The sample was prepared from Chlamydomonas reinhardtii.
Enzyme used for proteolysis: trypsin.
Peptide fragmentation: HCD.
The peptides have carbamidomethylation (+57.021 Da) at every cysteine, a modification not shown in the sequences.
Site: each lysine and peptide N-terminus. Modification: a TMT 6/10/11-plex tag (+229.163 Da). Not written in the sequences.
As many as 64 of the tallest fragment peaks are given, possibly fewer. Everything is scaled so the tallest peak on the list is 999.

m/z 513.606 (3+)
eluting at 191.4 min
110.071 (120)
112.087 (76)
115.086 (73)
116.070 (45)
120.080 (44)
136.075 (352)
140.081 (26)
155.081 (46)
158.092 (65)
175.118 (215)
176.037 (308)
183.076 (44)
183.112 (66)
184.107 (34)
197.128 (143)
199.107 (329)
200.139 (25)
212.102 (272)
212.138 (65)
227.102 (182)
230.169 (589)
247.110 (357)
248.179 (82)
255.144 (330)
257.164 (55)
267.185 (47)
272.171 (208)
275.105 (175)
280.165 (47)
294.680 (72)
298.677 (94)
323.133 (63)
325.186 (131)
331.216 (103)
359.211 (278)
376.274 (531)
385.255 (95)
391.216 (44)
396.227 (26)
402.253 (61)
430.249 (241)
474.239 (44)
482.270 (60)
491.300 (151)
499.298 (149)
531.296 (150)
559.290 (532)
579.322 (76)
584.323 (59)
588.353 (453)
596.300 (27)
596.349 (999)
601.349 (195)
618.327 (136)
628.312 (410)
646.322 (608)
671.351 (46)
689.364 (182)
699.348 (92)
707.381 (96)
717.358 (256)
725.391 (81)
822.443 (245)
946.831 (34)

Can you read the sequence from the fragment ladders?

With a charge of 3+, the precursor at m/z 513.606 amounts to 1537.796 Da as a neutral molecule.

The y series is read from the C-terminus and starts from water plus a proton (19.018):
y1 175.118: +156.100 = R
y2 272.171: +97.053 = P
y3 385.255: +113.084 = L/I
y4 499.298: +114.043 = N
y5 596.349: +97.051 = P
y6 725.391: +129.042 = E
y7 822.443: +97.052 = P
MH+ exceeds the last y ion by 716.36, corresponding to an unread stretch

b ladder from the N-terminus, baseline proton = 1.007:
b1 359.211: +358.204 = E with the terminal +229.16
b2 430.249: +71.038 = A
b3 559.290: +129.041 = E
b4 646.322: +87.032 = S
b5 717.358: +71.036 = A

So the match is EAESAPEPNLPR, and its mass works out to 1537.794 Da. The ladders do not distinguish L from I.

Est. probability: 0.99
Assigned peaks:
- 112.09: R-NH3 immonium
- 158.09: y(1)-NH3
- 175.12: y(1)
- 184.11: int PN-CO
- 199.11: int PE-CO
- 212.10: int PN
- 227.10: int PE
- 230.17: tag ion
- 255.14: y(2)-NH3
- 272.17: y(2)
- 298.68: y(5)^2
- 325.19: int PNL
- 331.22: a(1)
- 359.21: b(1)
- 385.26: y(3)
- 402.25: a(2)
- 430.25: b(2)
- 482.27: y(4)-NH3
- 499.30: y(4)
- 531.30: a(3)
- 559.29: b(3)
- 579.32: y(5)-NH3
- 596.35: y(5)
- 618.33: a(4)
- 628.31: b(4)-H2O
- 646.32: b(4)
- 689.36: a(5)
- 699.35: b(5)-H2O
- 707.38: y(6)-H2O
- 717.36: b(5)
- 725.39: y(6)
- 822.44: y(7)